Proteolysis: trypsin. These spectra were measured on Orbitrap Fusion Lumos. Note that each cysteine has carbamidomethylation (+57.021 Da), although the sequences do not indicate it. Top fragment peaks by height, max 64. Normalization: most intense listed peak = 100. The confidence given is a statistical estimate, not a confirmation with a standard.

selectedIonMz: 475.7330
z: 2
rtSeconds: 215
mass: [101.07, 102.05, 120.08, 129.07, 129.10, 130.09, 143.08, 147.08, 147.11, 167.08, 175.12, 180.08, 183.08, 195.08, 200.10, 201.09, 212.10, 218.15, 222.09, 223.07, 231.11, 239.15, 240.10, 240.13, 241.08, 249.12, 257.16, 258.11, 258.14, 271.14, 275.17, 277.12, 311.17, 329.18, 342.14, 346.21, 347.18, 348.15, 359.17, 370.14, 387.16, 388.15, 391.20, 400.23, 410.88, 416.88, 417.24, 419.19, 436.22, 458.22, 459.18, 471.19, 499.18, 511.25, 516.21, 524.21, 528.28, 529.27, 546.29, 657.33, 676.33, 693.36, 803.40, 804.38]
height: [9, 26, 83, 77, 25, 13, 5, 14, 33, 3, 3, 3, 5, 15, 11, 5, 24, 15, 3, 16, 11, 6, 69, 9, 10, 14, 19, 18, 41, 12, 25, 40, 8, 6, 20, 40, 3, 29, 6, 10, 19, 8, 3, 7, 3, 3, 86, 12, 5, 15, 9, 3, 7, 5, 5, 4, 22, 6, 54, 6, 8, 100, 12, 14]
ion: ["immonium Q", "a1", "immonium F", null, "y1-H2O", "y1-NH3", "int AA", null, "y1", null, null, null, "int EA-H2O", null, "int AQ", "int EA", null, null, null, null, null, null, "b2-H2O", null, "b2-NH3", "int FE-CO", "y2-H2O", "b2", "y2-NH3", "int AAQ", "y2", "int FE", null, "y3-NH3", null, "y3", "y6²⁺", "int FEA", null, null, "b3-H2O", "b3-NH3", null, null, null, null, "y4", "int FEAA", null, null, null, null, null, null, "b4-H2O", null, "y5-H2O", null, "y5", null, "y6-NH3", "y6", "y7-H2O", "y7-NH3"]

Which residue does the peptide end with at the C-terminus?
Lysine (K).

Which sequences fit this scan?
EQFEAAQK
Assignment confidence: 0.99

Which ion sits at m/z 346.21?
m/z 346.21 represents y3, namely the last 3 residues (AQK), charge 1+.